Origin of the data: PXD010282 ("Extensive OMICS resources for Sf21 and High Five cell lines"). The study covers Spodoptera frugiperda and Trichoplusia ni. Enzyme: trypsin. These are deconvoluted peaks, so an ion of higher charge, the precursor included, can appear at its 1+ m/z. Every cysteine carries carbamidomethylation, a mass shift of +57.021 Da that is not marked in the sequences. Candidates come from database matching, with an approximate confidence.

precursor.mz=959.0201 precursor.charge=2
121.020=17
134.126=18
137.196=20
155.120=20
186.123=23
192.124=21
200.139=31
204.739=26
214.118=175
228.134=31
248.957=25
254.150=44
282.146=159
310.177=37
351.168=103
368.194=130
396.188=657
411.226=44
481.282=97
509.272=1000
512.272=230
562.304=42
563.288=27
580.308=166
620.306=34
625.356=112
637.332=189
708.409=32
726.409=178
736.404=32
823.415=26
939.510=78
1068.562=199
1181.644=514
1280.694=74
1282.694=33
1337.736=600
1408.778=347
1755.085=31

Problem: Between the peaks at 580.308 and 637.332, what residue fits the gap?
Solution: Measured gap 57.024 versus residue mass 57.021: a match to glycine (G).

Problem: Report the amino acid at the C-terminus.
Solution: K, lysine.

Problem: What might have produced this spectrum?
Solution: (-17.03)-QAVNLAGVLENVTLTTYK
Reliability: 99%
Other possibilities: none close

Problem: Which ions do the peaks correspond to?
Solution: {"186.123": "internal VN-CO", "200.139": "internal NL-CO", "214.118": "internal VN", "228.134": "internal NL", "254.150": "a(3)", "282.146": "b(3)", "310.177": "y(2)", "368.194": "a(4)", "396.188": "b(4)", "411.226": "y(3)", "481.282": "a(5)", "509.272": "b(5)", "512.272": "y(4)", "562.304": "b(6)-H2O", "563.288": "b(6)-NH3", "580.308": "b(6)", "620.306": "b(7)-NH3", "625.356": "y(5)", "637.332": "b(7)", "708.409": "a(8)", "726.409": "y(6)", "736.404": "b(8)", "939.510": "y(8)", "1068.562": "y(9)", "1181.644": "y(10)", "1337.736": "y(12)", "1408.778": "y(13)"}

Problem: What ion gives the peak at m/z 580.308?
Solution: The peak at m/z 580.308 is assigned to b(6), which represents the first 6 residues (QAVNLA), charge 1+.

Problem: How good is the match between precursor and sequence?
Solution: The theoretical value, m/z 959.0200, yields a relative error of +0.1 ppm.